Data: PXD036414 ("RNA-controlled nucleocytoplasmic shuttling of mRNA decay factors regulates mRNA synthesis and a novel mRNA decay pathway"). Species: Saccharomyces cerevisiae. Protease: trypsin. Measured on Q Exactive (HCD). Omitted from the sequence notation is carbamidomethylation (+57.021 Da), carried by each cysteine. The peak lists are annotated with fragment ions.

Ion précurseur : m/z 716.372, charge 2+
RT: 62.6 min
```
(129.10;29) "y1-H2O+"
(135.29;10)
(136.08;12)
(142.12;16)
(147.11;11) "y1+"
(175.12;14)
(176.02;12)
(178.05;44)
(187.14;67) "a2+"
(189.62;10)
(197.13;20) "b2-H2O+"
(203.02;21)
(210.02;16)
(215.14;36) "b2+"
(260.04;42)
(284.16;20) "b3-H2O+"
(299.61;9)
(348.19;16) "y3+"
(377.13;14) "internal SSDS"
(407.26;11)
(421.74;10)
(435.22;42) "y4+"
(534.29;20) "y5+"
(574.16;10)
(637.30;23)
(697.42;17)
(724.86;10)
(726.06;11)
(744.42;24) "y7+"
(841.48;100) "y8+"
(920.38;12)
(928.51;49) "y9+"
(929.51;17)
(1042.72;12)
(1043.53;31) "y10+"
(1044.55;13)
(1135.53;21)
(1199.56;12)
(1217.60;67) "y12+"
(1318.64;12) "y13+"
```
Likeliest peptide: ITSSDSPPIVSSNK (confidence 0.99)
Modifications: none | Molecular formula: C60H102N16O24 | Share of listed intensity explained: 59% | Cleavages seen: 10 of 13 | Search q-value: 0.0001 | Source protein: GTPase-activating protein SAC7 (SAC7, P17121) | Residues: 430-443 | Protein's organism: Saccharomyces cerevisiae | Order taken from the database: P8-I9, S12-N13